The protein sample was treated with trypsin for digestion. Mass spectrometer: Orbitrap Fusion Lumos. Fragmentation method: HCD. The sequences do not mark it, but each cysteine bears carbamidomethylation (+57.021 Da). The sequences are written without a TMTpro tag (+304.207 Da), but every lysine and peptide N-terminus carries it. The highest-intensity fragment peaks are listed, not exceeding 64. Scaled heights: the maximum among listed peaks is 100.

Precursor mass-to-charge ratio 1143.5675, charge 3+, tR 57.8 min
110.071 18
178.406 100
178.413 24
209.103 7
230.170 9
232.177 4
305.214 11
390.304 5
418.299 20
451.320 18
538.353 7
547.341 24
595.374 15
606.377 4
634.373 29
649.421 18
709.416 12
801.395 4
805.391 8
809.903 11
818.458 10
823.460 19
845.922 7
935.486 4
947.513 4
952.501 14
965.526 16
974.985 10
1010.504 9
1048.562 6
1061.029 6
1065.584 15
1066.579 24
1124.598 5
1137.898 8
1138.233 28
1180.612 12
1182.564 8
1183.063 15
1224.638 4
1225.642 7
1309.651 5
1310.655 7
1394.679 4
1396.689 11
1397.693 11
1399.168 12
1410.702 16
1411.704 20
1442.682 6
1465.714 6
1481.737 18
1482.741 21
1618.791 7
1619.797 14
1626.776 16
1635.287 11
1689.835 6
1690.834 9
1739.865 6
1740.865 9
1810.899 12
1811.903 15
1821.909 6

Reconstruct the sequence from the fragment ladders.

The precursor sits at m/z 1143.5675 with charge 3+, so the neutral mass is 3427.681 Da.

y series, C-terminal residue first, counted from water plus a proton (19.018):
y1 451.320: +432.302 = K(+304.21)
y2 538.353: +87.033 = S
y3 595.374: +57.021 = G
y4 709.416: +114.042 = N
y5 823.460: +114.044 = N
y6 952.501: +129.041 = E
y7 1065.584: +113.083 = L/I
y8 1180.612: +115.028 = D
y9 1309.651: +129.039 = E
y10 1410.702: +101.051 = T
y11 1481.737: +71.035 = A
y12 1618.791: +137.054 = H
y13 1689.835: +71.044 = A
Last y ion to whole peptide (MH+): 1738.85 = residues not identified by this step

b series read N-terminus first; origin at a proton (1.007):
b1 418.299: +417.292 = L/I with the terminal +304.21
b2 547.341: +129.042 = E
b3 634.373: +87.032 = S
b5 818.458: +184.085 = possibly P + S
b6 965.526: +147.068 = F
b7 1066.579: +101.053 = T
b9 1224.638: +158.059 = possibly A + S, or G + T
b11 1396.689: +172.051 = possibly D + G
b13 1626.776: +230.087 = possibly E + T
b14 1739.865: +113.089 = L/I
b15 1810.899: +71.034 = A

The steps fix LES<gap 184.085>FT<gap 158.059><gap 172.051><gap 230.087>LAHATEDLENNGSK, where a mass stands for residues that they leave open. Each L may be isoleucine.

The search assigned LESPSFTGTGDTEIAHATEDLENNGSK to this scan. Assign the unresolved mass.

184.085: PS, 184.085 by calculation
158.059: GT, 158.069 by calculation
172.051: GD, 172.048 by calculation
230.087: TE, 230.090 by calculation
The whole peptide comes to 3427.688 Da, against 3427.681 measured.

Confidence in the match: very high
Fragment annotation:
  451.32 y1
  538.35 y2
  595.37 y3
  709.42 y4
  823.46 y5
  952.50 y6
  1065.58 y7
  1180.61 y8
  1309.65 y9
  1410.70 y10
  1481.74 y11
  1618.79 y12
  809.90 y12 2+
  1689.84 y13
  418.30 b1
  547.34 b2
  634.37 b3
  818.46 b5
  965.53 b6
  1066.58 b7
  1224.64 b9
  1396.69 b11
  1626.78 b13
  1739.87 b14
  1810.90 b15
  1182.56 b20 2+
  801.40 y12-NH3 2+
  947.51 b6-H2O
  1048.56 b7-H2O
  390.30 a1
  606.38 a3
  1137.90 precursor-NH3 3+
  209.10 int AH
  110.07 imm(H)
  305.21 whole tag
  1138.23 precursor-NH3 3+ isotope
  1183.06 b20 2+ isotope
  1310.66 y9 isotope
  1397.69 b11 isotope
  1411.70 y10 isotope
  1482.74 y11 isotope
  1619.80 y12 isotope
  1690.83 y13 isotope
  1740.87 b14 isotope
  1811.90 b15 isotope